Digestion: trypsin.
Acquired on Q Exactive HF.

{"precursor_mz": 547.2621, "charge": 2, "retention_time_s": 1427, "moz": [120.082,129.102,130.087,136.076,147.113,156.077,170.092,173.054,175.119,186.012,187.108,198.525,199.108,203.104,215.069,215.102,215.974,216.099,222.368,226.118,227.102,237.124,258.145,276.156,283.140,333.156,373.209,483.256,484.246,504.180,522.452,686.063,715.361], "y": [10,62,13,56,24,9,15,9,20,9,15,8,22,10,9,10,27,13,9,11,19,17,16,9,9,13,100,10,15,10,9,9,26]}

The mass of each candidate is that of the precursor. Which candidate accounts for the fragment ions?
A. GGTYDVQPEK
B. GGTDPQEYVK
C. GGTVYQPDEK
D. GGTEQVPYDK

It is A, GGTYDVQPEK. Matched b and y ions: 5 for A, 2 for B, 3 for C and 2 for D.

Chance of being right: 99%
Interpreted peaks: y1-H2O at 129.102, y1-NH3 at 130.087, imm(Y) at 136.076, y1 at 147.113, DV-CO internal at 187.108, PE-CO internal at 199.108, DV internal at 215.102, b3 at 216.099, QP internal at 226.118, PE internal at 227.102, y2-H2O at 258.145, y2 at 276.156, y3 at 373.209, y4-H2O at 483.256, y4-NH3 at 484.246, y6 at 715.361